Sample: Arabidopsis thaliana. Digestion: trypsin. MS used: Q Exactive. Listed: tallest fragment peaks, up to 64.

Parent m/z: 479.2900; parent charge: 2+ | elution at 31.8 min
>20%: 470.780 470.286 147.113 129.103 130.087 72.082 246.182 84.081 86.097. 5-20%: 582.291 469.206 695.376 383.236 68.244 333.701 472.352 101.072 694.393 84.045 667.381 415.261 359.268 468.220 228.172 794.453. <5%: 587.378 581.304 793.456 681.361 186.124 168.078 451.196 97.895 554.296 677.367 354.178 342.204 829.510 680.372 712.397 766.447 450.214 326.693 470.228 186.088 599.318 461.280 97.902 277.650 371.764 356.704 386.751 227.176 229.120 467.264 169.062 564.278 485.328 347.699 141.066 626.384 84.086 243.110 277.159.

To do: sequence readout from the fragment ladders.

The precursor is at m/z 479.2900, its charge is 2+, and its neutral mass is 956.565 Da.

y ladder, read from the C-terminal end, beginning with water plus a proton (19.018):
y1 147.113: +128.095 = K
y2 246.182: +99.069 = V
y3 359.268: +113.086 = L/I
y4 472.352: +113.084 = L/I
y5 587.378: +115.026 = D
y(n) 829.510: +242.132 = possibly E + L/I, or K + N
Taking the last y ion from MH+ leaves 128.06 = Q

b series, N-terminal residue first, counted from a proton (1.007):
b2 186.088: +185.081 = possibly A + N, or G + Q
b3 243.110: +57.022 = G
b(n) 599.318: +356.208 = a gap of unknown composition
b(n) 712.397: +113.079 = L/I
Going from the last b ion to the whole peptide (MH+ minus water): 227.17 = possibly K + V

Joining the ladders at b 186.088 and y 829.510: 57.02 = G
Joining the ladders at b 243.110 and y 587.378: 128.09 = K

Sequence matched: QGGKDILVK (theoretical mass 956.565 Da). The steps do not tell L from I, so the letters chosen there are not shown by the ladders.

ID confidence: confident
Ions assigned: imm V 72.082; imm Q-NH3 84.045; imm K-NH3 84.081; imm L/I 86.097; a1 101.072; y1-H2O 129.103; y1-NH3 130.087; y1 147.113; b2-H2O 168.078; b2-NH3 169.062; b2 186.088; internal-GK 186.124; internal-IL 227.176; y2-H2O 228.172; internal-DI 229.120; b3 243.110; y2 246.182; internal-DIL 342.204; b7-H2O++ 347.699; b4-NH3 354.178; b7++ 356.704; y3 359.268; y7++ 386.751; y8++ 415.261; b5-H2O 468.220; b5-NH3 469.206; p-H2O++ 470.286; p-NH3++ 470.780; y4 472.352; b6-H2O 581.304; b6-NH3 582.291; y5 587.378; b6 599.318; b7-H2O 694.393; b7-NH3 695.376; b7 712.397; b8-H2O 793.456; b8-NH3 794.453; y8 829.510